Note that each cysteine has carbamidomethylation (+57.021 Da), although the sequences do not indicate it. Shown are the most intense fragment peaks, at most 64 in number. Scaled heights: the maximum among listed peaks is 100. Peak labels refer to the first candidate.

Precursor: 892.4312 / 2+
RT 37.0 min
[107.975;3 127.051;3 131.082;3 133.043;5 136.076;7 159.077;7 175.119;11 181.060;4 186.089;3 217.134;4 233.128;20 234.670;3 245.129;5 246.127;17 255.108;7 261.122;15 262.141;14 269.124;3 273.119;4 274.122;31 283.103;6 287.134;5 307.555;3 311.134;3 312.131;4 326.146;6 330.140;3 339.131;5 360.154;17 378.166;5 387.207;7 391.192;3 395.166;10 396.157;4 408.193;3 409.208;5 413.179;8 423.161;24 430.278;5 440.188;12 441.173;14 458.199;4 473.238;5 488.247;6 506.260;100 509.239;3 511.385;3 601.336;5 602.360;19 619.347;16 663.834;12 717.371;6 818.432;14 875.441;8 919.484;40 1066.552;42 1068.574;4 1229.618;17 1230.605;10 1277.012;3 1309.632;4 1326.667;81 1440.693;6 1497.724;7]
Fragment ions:
y1 175.12
y4 430.28
y6 602.36
y8 818.43
y9 919.48
y10 1066.55
y11 1229.62
y12 1326.67
y12++ 663.83
y13 1440.69
y14 1497.72
b3 186.09
b4 287.13
b6 458.20
y12-NH3 1309.63
b4-H2O 269.12
b5-H2O 326.15
b6-H2O 440.19
b6-NH3 441.17
int GT-CO 131.08
int GT 159.08
int PY-CO 233.13
int TGN-H2O 255.11
int PY 261.12
int TGN 273.12
int GTGN 330.14
int PYF 408.19
int PYFT 509.24
Y immonium 136.08
Rank 1: GAGTGNPYFTTDTAAALR
Match probability: 99%
Molecular formula: C77H118N22O27
Theoretical neutral mass: 1782.8537 Da
Intensity explained: 51%
Backbone bonds with an ion: 11 of 17
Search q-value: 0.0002
Observed mass: 1782.848 Da
Termini: one end was not made by the enzyme

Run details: Proteolysis was carried out with trypsin. The mass spectrometer used was Q Exactive HF, with HCD as the fragmentation method.